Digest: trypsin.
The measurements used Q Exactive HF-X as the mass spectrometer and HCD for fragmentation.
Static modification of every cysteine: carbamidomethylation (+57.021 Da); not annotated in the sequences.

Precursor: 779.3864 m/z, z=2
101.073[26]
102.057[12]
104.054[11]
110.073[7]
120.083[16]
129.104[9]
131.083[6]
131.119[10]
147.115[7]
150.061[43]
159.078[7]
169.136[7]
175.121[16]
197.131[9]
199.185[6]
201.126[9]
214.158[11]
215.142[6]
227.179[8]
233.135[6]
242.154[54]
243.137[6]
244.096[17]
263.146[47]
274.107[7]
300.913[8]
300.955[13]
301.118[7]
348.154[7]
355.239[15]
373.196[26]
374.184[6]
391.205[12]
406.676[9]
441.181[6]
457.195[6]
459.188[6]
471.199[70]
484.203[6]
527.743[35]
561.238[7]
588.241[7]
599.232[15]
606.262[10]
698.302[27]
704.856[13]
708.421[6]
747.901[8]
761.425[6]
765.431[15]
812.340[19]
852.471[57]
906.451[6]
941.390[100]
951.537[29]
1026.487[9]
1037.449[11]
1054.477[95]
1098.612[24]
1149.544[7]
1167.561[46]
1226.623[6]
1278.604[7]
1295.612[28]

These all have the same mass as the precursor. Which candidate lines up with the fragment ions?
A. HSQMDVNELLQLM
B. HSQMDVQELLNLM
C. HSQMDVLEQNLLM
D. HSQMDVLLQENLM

Result: A, HSQMDVNELLQLM. Series b and y, matched ions: 15 for A, 7 for B, 7 for C and 7 for D.

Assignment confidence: confident, 99%
Matched peaks: [(101.07, "Imm-Q"), (102.06, "Imm-E"), (104.05, "Imm-M"), (110.07, "Imm-H"), (150.06, "y1"), (199.19, "internal-LL-CO"), (214.16, "internal-LQ-CO"), (215.14, "internal-EL-CO"), (227.18, "internal-LL"), (242.15, "internal-LQ"), (243.14, "internal-EL"), (244.10, "internal-NE"), (263.15, "y2"), (355.24, "internal-LLQ"), (373.20, "y3-H2O"), (391.21, "y3"), (406.68, "b7²⁺"), (471.20, "b8²⁺"), (484.20, "b4"), (527.74, "b9²⁺"), (599.23, "b5"), (698.30, "b6"), (704.86, "b12²⁺"), (812.34, "b7"), (941.39, "b8"), (1026.49, "a9"), (1037.45, "b9-NH3"), (1054.48, "b9"), (1149.54, "b10-H2O"), (1167.56, "b10"), (1278.60, "b11-NH3"), (1295.61, "b11")]